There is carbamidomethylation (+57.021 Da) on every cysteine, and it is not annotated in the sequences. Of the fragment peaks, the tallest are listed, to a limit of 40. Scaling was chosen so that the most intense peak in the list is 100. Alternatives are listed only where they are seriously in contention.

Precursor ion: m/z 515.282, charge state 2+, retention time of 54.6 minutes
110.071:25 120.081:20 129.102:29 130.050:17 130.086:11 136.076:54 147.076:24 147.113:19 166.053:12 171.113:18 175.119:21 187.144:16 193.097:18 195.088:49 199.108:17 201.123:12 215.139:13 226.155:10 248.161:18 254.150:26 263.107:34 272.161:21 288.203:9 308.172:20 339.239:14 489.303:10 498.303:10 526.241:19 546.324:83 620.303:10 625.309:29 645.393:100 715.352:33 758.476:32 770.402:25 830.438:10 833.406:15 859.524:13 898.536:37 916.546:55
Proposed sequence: KQDLGIDLQ
Reliability: low, 55%
Lower-ranked matches: something else [low, 45%]
Matched peaks: 147.08 [y1], 770.40 [b7], 130.05 [y1-NH3]

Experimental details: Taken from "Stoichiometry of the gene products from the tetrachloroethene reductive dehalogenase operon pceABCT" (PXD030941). Proteolysis: trypsin. The mass spectrometer used for acquisition was Orbitrap Exploris 480.